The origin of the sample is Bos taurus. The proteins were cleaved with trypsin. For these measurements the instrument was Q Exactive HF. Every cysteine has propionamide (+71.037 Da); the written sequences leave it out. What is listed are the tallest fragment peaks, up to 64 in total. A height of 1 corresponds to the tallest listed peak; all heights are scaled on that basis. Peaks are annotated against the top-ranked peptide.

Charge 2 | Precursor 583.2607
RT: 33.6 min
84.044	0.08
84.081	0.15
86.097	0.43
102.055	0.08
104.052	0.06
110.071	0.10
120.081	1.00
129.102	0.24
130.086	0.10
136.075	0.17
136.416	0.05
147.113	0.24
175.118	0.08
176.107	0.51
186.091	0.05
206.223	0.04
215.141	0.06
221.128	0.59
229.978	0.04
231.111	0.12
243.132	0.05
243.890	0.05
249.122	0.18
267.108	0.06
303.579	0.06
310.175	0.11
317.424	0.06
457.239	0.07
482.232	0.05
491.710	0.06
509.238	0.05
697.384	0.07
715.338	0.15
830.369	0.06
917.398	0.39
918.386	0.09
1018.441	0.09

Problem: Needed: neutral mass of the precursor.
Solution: It comes to 1164.507 Da, via (m/z − 1.00728) × 2.

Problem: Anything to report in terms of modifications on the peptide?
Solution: None.

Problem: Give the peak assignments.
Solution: {"147.11": "y1", "310.18": "y2", "457.24": "y3", "715.34": "y6", "830.37": "y7", "917.40": "y8", "1018.44": "y9", "249.12": "b2", "129.10": "y1-H2O", "130.09": "y1-NH3", "231.11": "b2-H2O", "221.13": "a2", "84.08": "Imm-K-NH3", "120.08": "Imm-F", "136.08": "Imm-Y"}

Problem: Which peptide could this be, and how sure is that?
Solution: FTSDGNSFYK (very strong, 99%)

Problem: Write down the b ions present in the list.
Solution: b2.

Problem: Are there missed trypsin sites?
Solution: Missed cleavages: none.